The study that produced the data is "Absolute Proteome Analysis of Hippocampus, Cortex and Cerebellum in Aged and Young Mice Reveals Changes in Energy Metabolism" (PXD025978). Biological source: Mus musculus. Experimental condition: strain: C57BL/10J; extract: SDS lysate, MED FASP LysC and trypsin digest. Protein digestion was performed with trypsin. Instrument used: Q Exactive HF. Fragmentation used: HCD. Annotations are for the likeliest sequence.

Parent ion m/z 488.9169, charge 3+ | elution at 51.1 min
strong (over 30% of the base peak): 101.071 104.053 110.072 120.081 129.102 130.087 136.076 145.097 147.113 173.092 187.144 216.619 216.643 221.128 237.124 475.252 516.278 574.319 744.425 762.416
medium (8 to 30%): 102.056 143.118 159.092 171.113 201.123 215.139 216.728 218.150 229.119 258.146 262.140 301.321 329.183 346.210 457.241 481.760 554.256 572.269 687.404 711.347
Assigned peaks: y1 +K 147.113, y2 +A 218.150, y3 +Q 346.210, y4 +E 475.252, y5 +V 574.319, y6 +L 687.404, y7 +G 744.425, b2 +TA 173.092, y1-H2O 129.102, y1-NH3 130.087, y2-NH3 201.123, y3-NH3 329.183, y4-H2O 457.241, b7-H2O 572.269, a2 145.097, int(GL-CO) 143.118, int(GL) 171.113, int(VE) 229.119, Q immonium 101.071, E immonium 102.056, M immonium 104.053
Ranked matches:
#1 TAASGTTMGLVEQAK | confident, 99%
Modifications: none; Monoisotopic mass: 1463.7290 Da; Matched intensity: 54%; Cleavages seen: 8 of 14; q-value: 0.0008; Protein: Calcium/calmodulin-dependent protein kinase type II subunit beta (Camk2b, P28652); Protein positions: 328-342; Cleavage: one end was not made by the enzyme; Order not shown by the fragments: T1-A2, A3-M8